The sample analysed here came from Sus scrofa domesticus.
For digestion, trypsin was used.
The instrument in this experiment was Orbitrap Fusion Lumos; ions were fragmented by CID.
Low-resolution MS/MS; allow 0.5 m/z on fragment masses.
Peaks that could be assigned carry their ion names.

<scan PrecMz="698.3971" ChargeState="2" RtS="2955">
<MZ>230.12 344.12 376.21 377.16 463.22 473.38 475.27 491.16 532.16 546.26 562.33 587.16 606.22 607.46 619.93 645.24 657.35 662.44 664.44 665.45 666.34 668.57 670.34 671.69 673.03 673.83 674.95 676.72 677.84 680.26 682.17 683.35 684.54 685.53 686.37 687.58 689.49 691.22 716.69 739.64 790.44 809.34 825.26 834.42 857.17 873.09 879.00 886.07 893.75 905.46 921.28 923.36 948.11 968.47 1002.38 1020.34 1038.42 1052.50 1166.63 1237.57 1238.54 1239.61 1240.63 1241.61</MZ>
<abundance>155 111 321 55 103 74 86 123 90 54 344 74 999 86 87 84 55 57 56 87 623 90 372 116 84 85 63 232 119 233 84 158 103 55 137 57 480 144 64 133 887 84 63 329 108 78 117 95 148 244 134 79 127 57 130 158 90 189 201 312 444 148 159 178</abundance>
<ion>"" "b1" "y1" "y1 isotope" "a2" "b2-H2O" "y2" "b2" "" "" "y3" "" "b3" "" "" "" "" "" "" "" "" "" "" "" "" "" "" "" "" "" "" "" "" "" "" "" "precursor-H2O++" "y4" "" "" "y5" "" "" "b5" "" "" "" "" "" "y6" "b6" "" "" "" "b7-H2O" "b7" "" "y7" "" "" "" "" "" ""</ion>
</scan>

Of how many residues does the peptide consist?
Number of residues: 8.

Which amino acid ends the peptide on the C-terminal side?
Lysine, written K.

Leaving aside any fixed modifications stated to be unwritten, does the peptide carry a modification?
Yes. Modification(s): a TMT 6/10/11-plex tag on the N-terminus and a TMT 6/10/11-plex tag on K8.

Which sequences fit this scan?
(+229.16)-NFDVESVK(+229.16) (99%)

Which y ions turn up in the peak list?
y1, y2, y3, y4, y5, y6 and y7.

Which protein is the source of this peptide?
PHD finger protein 11 (PHF11, A0A8D1K3W8), residues 151 to 158 (other genes whose proteins hold it: 5).